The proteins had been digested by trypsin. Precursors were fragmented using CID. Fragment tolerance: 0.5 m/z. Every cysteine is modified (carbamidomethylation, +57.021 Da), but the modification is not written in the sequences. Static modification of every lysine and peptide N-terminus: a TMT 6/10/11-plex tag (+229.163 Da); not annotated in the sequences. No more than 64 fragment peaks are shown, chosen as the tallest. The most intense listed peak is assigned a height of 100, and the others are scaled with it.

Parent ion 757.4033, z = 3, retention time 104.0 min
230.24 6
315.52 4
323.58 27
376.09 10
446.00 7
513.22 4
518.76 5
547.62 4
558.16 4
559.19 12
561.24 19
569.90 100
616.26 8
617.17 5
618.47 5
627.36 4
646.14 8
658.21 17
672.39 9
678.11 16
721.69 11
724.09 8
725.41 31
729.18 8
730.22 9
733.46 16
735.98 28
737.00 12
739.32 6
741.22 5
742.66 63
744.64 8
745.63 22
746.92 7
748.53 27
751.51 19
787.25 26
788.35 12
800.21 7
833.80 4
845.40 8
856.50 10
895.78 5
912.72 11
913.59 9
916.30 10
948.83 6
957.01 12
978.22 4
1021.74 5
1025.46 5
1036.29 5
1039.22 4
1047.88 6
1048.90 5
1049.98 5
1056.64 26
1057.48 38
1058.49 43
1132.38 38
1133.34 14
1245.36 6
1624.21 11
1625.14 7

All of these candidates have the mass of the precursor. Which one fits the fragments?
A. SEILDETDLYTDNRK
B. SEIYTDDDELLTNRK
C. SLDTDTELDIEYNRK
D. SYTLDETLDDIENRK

Answer: A, SEILDETDLYTDNRK.

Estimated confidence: 99%
Marked peaks: 323.58 [y3^2]; 376.09 [y1]; 446.00 [b2]; 513.22 [y6^2]; 559.19 [b3]; 561.24 [y7-NH3^2 or y7-H2O^2]; 569.90 [y7^2]; 627.36 [y8^2]; 646.14 [y3]; 672.39 [b4]; 678.11 [y9^2]; 733.46 [y10-H2O^2]; 742.66 [y10^2]; 751.51 [prec-H2O^3]; 787.25 [b5]; 788.35 [b5 13C]; 845.40 [y5-NH3]; 856.50 [y12^2]; 912.72 [y13^2]; 916.30 [b6]; 1025.46 [y6]; 1132.38 [b8]; 1133.34 [b8 13C]; 1245.36 [b9]